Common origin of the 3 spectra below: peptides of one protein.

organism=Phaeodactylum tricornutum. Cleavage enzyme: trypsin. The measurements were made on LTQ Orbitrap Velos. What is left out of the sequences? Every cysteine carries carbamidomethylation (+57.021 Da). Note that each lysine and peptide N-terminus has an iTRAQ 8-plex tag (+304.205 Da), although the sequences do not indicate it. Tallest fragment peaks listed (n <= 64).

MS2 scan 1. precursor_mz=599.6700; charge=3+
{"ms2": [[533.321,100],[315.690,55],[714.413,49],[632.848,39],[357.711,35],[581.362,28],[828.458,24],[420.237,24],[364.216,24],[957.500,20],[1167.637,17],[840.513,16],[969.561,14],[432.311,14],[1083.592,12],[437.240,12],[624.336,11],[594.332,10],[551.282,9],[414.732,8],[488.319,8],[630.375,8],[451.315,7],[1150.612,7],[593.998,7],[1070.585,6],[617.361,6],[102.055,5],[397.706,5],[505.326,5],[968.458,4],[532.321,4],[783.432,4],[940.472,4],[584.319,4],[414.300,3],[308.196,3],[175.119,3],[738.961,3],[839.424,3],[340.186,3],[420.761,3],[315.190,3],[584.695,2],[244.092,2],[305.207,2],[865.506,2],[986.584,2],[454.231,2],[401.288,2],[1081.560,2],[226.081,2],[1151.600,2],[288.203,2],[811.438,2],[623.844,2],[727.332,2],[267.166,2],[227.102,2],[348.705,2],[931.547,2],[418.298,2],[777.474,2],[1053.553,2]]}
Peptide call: DIPPLENPESLLR
ID confidence: almost certain
Peak identities: 102.055: E immonium | 175.119: y1 | 226.081: internal EN-H2O | 227.102: internal PE | 244.092: internal EN | 288.203: y2 | 308.196: internal IPP | 340.186: internal PLE | 348.705: y6-H2O(2+) | 357.711: y6(2+) | 401.288: y3 | 414.732: y7(2+) | 420.237: b1 | 437.240: internal PPLE | 454.231: internal PLEN | 488.319: y4 | 505.326: a2 | 533.321: b2 | 551.282: internal PPLEN | 584.319: y10(2+) | 593.998: precursor-NH3(3+) | 594.332: precursor-NH3(3+) M+1 | 617.361: y5 | 623.844: y11-H2O(2+) | 624.336: y11-NH3(2+) | 630.375: b3 | 632.848: y11(2+) | 714.413: y6 | 811.438: y7-NH3 | 828.458: y7 | 840.513: b5 | 940.472: y8-NH3 | 957.500: y8 | 969.561: b6 | 1053.553: y9-NH3 | 1070.585: y9 | 1083.592: b7 | 1150.612: y10-NH3 | 1167.637: y10

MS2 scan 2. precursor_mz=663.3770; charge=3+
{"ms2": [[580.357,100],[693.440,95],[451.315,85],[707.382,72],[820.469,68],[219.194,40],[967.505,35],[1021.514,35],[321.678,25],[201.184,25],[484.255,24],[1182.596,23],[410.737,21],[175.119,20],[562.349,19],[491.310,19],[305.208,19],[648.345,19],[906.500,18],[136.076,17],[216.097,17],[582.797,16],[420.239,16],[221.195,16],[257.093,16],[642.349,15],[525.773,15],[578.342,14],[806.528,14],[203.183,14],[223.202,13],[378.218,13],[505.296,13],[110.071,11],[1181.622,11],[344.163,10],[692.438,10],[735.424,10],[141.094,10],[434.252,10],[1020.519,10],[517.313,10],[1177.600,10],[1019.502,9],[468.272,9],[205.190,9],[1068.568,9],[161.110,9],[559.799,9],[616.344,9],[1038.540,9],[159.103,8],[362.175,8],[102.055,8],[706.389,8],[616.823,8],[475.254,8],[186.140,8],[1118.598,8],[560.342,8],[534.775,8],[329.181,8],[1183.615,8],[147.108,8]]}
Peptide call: SVSELM[Oxidation]TNIIEK
ID confidence: almost certain
Peak identities: 102.055: E immonium | 216.097: internal TN | 329.181: internal TNI | 344.163: internal LM[Oxidation]T-H2O | 362.175: internal LM[Oxidation]T | 451.315: y1 | 491.310: b2 | 562.349: y2-H2O | 578.342: b3 | 580.357: y2 | 693.440: y3 | 707.382: b4 | 806.528: y4 | 820.469: b5 | 967.505: b6 | 1118.598: b8-CH4SO | 1182.596: b8

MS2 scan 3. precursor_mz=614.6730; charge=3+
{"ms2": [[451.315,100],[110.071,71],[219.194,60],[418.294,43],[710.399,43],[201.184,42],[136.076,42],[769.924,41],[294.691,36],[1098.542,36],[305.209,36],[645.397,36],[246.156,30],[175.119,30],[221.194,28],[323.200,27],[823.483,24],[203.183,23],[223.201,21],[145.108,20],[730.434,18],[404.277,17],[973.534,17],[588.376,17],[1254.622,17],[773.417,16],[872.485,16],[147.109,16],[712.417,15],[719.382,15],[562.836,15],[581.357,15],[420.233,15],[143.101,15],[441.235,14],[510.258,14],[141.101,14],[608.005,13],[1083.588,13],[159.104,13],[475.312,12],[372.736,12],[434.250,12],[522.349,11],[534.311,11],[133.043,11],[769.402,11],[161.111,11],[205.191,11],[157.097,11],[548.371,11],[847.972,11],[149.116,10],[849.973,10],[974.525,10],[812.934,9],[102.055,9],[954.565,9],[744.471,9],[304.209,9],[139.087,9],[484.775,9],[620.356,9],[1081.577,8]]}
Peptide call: IYELCDVGHK
ID confidence: almost certain
Peak identities: 102.055: E immonium | 110.071: H immonium | 133.043: C(cam) immonium | 136.076: Y immonium | 157.097: internal VG | 294.691: y2(2+) | 305.209: whole tag | 323.200: y3(2+) | 372.736: y4(2+) | 418.294: b1 | 451.315: y1 | 510.258: y6(2+) | 581.357: b2 | 588.376: y2 | 645.397: y3 | 710.399: b3 | 744.471: y4 | 823.483: b4 | 1098.542: b6 | 1254.622: b8

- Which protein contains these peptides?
  Uncharacterized protein (PTTT1_LOCUS12891, A0A8J9S1Z5).

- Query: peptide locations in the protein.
  IYELCDVGHK (59-68), DIPPLENPESLLR (173-185), SVSELMTNIIEK (324-335).

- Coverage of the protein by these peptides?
  The coverage comes to 35 of 537 residues, or 7%.